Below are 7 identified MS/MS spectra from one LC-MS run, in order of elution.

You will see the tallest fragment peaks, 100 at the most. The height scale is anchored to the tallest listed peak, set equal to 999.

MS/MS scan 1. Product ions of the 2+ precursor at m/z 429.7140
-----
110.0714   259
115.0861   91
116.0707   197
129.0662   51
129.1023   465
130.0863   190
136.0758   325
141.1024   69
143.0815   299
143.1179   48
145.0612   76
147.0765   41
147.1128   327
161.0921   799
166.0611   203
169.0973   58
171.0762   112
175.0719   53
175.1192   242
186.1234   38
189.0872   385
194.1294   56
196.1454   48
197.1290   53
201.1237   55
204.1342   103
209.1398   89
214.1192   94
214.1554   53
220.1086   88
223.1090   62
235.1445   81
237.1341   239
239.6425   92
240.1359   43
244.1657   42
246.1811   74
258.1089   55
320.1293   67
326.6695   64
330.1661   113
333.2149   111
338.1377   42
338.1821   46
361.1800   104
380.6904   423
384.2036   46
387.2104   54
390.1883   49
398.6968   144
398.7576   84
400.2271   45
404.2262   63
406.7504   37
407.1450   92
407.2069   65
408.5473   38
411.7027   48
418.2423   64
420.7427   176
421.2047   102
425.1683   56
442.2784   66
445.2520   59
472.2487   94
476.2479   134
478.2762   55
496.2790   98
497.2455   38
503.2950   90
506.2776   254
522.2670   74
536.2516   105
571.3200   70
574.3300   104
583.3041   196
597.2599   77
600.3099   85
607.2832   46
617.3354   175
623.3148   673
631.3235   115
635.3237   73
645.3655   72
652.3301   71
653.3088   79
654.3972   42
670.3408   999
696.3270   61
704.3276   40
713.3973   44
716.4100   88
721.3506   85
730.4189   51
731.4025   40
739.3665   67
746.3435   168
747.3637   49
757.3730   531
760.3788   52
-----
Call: TSSSYSVK
P(correct): 99%
Observed mass: 857.413 Da
What each peak is:
y6: 670.3408
a2: 161.0921
y7: 757.3730
y1-H2O: 129.1023
b2: 189.0872
y1: 147.1128
immonium Y: 136.0758
y5: 583.3041
y1-NH3: 130.0863
b2-H2O: 171.0762
y3: 333.2149
precursor-NH3++: 421.2047
y4: 496.2790
y6-NH3: 653.3088
y2: 246.1811
y6-H2O: 652.3301
y7-H2O: 739.3665
y6-H2O++: 326.6695
int SSSY: 425.1683
b3-H2O: 258.1089
int SSY: 338.1377

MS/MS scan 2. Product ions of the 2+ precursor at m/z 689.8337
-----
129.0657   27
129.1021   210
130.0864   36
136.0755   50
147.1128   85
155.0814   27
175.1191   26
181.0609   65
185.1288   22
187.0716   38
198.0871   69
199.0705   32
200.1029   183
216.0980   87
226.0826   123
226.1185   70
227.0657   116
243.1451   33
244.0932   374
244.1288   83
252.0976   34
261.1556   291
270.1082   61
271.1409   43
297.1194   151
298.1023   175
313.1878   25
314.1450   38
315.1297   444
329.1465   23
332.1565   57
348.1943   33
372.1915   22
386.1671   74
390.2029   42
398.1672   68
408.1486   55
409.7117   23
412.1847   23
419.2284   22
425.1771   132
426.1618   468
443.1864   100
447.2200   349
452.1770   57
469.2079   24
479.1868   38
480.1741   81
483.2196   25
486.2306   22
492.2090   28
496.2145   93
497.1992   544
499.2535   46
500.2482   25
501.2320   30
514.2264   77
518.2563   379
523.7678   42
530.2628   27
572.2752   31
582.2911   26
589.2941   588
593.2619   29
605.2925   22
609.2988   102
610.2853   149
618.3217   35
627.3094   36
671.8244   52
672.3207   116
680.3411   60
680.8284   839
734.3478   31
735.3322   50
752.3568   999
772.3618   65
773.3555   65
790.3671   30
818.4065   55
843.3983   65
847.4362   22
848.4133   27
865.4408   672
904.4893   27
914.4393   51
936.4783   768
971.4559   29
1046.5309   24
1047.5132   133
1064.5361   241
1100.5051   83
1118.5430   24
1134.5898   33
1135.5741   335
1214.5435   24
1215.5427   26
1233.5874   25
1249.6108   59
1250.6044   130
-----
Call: QDAQALYAAGENK
P(correct): 99%
Observed mass: 1377.653 Da
What each peak is:
y7: 752.3568
precursor-H2O++: 680.8284
y9: 936.4783
y8: 865.4408
y6: 589.2941
b5-NH3: 497.1992
b4-NH3: 426.1618
b3: 315.1297
y5: 518.2563
b2: 244.0932
y4: 447.2200
y11: 1135.5741
y2: 261.1556
y10: 1064.5361
y1-H2O: 129.1021
int AQ: 200.1029
b3-NH3: 298.1023
b3-H2O: 297.1194
b6-NH3: 610.2853
y10-NH3: 1047.5132
b4-H2O: 425.1771
y12: 1250.6044
b2-H2O: 226.0826
b2-NH3: 227.0657
b6-H2O: 609.2988
b4: 443.1864
b5-H2O: 496.2145
a2: 216.0980
y1: 147.1128
y2-NH3: 244.1288
b11-H2O: 1100.5051
b5: 514.2264
int DAQA: 386.1671
b8-H2O: 843.3983
b7-H2O: 772.3618
b9-H2O: 914.4393
immonium Y: 136.0755
y7-NH3: 735.3322
int AQA: 271.1409
y10-H2O++: 523.7678
int DA: 187.0716
b6: 627.3094
y1-NH3: 130.0864
y2-H2O: 243.1451
int ALY: 348.1943
y7-H2O: 734.3478
b7: 790.3671
y5-NH3: 501.2320
b10-H2O: 971.4559
int AG: 129.0657
y8-NH3: 848.4133
b12-H2O isotope: 1215.5427
int QAL: 313.1878
y5-H2O: 500.2482
y11-NH3: 1118.5430
y10-H2O: 1046.5309
b12-H2O: 1214.5435
int AAGE: 329.1465
a5: 486.2306
int AL: 185.1288
y3-H2O: 372.1915
y8-H2O: 847.4362
int ALYA: 419.2284

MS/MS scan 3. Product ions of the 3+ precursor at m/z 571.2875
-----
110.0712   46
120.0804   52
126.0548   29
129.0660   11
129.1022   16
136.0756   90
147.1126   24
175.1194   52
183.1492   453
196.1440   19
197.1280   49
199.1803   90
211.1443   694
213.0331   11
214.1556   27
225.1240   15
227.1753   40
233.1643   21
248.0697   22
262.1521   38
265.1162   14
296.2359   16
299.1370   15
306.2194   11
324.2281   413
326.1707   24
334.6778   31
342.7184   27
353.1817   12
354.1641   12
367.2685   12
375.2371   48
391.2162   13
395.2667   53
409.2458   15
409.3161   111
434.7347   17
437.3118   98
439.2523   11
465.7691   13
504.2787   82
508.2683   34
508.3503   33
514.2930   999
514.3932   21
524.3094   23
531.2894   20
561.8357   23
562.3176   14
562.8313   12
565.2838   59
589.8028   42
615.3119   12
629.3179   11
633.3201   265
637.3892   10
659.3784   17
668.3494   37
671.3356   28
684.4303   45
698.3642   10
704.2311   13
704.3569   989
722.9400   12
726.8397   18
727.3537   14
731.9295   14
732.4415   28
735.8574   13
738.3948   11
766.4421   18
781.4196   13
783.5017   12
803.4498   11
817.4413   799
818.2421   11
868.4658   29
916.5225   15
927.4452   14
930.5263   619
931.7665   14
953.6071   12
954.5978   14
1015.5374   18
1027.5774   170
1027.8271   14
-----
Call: QIEYYFSLHNLER
P(correct): 90%
Observed mass: 1710.841 Da
What each peak is:
immonium Y: 136.0756
precursor-H2O+++: 565.2838
immonium F: 120.0804
y1: 175.1194
immonium H: 110.0712
y9++: 589.8028
y5: 668.3494
y8++: 508.2683
y5++: 334.6778
y7: 868.4658
y10++: 671.3356
a2: 214.1556
y4: 531.2894
y8: 1015.5374
y7++: 434.7347
b2-NH3: 225.1240
y6++: 391.2162
y11++: 735.8574
b3-H2O: 353.1817
b3-NH3: 354.1641

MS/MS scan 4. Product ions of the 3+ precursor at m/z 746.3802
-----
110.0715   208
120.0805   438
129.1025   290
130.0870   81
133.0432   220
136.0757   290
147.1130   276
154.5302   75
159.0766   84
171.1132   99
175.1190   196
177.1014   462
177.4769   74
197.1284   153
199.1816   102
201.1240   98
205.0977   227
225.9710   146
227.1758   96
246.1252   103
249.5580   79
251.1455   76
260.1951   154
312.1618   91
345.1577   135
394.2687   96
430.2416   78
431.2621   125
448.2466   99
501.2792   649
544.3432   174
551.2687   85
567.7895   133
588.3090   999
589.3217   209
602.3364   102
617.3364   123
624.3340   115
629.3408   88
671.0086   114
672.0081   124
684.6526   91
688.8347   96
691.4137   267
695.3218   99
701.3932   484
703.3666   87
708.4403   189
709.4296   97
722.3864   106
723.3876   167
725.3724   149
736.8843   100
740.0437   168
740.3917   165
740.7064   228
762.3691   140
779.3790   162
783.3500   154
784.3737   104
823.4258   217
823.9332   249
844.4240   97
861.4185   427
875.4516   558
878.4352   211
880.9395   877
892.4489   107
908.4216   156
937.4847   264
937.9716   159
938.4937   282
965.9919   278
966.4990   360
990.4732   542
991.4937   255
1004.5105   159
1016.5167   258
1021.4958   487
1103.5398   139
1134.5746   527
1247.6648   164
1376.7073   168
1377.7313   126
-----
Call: IIGVHQEDELLEC[+57.0215]LSPAASR
P(correct): 99%
Observed mass: 2236.119 Da
What each peak is:
y6: 588.3090
y5: 501.2792
y9: 990.4732
b10: 1134.5746
b9: 1021.4958
y7: 701.3932
y8: 861.4185
precursor-NH3+++: 740.7064
immonium C(cam): 133.0432
immonium H: 110.0715
y1: 175.1190
b12: 1376.7073
b11: 1247.6648
y10: 1103.5398
b10++: 567.7895
b11++: 624.3340
b8: 892.4489
a2: 199.1816
b2: 227.1758
y5++: 251.1455

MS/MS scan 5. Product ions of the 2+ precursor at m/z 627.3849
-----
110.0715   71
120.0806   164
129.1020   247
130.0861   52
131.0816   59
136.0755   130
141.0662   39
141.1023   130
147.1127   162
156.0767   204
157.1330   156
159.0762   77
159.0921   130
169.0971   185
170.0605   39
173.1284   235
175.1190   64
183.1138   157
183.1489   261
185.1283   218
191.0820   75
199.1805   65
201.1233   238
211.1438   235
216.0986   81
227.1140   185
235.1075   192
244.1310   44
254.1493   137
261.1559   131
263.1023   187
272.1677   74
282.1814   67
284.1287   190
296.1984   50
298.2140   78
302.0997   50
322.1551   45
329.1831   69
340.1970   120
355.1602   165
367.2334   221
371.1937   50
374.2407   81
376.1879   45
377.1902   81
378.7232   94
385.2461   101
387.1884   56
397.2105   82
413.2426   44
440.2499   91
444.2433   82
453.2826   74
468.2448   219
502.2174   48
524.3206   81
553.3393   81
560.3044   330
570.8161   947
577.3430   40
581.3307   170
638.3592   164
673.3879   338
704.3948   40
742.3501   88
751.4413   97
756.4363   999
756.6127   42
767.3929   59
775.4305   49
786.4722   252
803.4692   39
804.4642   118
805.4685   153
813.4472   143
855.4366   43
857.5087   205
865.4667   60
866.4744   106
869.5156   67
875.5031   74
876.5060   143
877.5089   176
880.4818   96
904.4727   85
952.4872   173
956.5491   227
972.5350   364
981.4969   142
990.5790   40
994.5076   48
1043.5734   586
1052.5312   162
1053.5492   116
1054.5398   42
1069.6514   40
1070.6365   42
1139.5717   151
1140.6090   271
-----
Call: ALLSLPAVQSVR
P(correct): 90%
Observed mass: 1252.755 Da
What each peak is:
y7: 756.4363
y9: 956.5491
b4-H2O: 367.2334
b2: 185.1283
a2: 157.1330
b9-NH3: 876.5060
b4: 385.2461
y7++: 378.7232
b3: 298.2140
y8: 869.5156
y1: 175.1190
y10: 1069.6514
Probably co-isolated: LPADALLGELNK, 2+, precursor 627.36. Ions: y1 147.1127, b2 211.1438, y2 261.1559, b3 282.1814, y3 374.2407, b4 397.2105, b5 468.2448, y5 560.3044, b6 581.3307, y6 673.3879, y7 786.4722, y8 857.5087, b9 880.4818, y9 972.5350, y10 1043.5734

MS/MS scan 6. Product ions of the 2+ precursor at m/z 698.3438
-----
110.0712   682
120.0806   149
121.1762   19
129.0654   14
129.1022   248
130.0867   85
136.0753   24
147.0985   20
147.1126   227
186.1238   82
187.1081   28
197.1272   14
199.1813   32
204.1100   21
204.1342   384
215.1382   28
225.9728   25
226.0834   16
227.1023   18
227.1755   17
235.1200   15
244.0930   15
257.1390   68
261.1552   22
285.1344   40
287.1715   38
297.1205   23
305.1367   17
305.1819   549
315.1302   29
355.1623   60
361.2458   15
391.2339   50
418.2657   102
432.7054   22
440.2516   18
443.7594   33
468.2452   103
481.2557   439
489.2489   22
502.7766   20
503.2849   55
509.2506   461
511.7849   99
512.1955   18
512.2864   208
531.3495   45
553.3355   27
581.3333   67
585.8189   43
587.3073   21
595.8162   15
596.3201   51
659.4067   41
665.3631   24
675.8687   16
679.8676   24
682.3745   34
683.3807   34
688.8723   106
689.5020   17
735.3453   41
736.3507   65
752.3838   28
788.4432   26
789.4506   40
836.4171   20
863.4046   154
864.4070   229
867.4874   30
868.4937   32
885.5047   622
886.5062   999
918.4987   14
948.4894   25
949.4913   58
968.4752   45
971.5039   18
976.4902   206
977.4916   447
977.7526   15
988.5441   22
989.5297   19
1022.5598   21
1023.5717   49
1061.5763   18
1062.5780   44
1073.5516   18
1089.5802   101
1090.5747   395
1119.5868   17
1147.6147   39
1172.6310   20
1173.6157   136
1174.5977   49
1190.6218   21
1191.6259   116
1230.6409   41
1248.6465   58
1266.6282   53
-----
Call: ENALSEFDVPFK
P(correct): 90%
Observed mass: 1394.673 Da
What each peak is:
y1-H2O: 129.1022
y7-NH3: 864.4070
y1: 147.1126
immonium F: 120.0806
y1-NH3: 130.0867
y11: 1266.6282
y3: 391.2339
y8: 968.4752
b3: 315.1302
b3-H2O: 297.1205
b2-H2O: 226.0834
b2: 244.0930

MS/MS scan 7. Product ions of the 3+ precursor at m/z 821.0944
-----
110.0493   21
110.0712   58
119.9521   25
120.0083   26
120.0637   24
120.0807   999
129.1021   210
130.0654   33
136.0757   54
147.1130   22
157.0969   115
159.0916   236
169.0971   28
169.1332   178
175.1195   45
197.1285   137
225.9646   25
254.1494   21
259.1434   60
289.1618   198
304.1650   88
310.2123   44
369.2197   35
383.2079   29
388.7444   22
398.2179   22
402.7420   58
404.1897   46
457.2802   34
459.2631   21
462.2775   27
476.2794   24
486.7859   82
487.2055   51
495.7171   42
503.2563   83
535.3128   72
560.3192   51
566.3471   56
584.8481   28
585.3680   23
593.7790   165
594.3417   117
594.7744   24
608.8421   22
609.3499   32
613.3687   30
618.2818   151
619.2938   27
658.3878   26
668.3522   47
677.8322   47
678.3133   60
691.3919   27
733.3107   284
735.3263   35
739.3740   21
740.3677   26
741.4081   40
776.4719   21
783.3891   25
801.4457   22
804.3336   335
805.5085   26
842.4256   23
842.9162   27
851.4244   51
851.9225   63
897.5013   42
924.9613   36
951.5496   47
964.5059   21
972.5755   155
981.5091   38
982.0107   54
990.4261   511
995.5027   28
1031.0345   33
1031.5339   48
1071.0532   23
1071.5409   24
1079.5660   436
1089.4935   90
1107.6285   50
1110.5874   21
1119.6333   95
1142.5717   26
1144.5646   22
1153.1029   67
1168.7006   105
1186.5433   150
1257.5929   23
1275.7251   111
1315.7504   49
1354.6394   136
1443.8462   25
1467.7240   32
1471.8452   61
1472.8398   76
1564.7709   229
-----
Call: GVFPVLFHPLPAPVWADDVDNR
P(correct): 99%
Observed mass: 2460.261 Da
What each peak is:
immonium F: 120.0807
y8: 990.4261
y19++: 1079.5660
y7: 804.3336
y6: 733.3107
immonium W: 159.0916
y14: 1564.7709
a2: 129.1021
y2: 289.1618
int PV-CO: 169.1332
y10++: 593.7790
y5: 618.2818
y10: 1186.5433
int PV: 197.1285
y12: 1354.6394
int PVLFH: 594.3417
b2: 157.0969
b12: 1275.7251
y9: 1089.4935
b3: 304.1650
y4: 503.2563
b14 isotope: 1472.8398
y20++: 1153.1029
y15++ isotope: 851.9225
b14: 1471.8452
immonium H: 110.0712
y17++ isotope: 982.0107
y15++: 851.4244
y8-NH3++: 487.2055
b10: 1107.6285
y18++ isotope: 1031.5339
y12++: 677.8322
y3: 404.1897
y1: 175.1195
int PVL: 310.2123
y8++: 495.7171
b8: 897.5013
y17++: 981.5091
y16++: 924.9613
int FPVL: 457.2802
y18++: 1031.0345
y13: 1467.7240
b6: 613.3687
b4-H2O: 383.2079
int PA: 169.0971
int PVLFHP: 691.3919
y15-NH3++: 842.9162
a14: 1443.8462
y15-H2O++: 842.4256
y19-NH3++: 1071.0532
y11: 1257.5929
int LFH: 398.2179
y20-NH3++: 1144.5646

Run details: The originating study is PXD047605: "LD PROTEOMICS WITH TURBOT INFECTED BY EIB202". This sample is of Scophthalmus maximus origin. Recorded for this sample: material: liver lipid droplets; time: 48 hours post-injection; treatment: PBS injection (control). enzyme=trypsin. Acquisition: HCD on Q Exactive HF.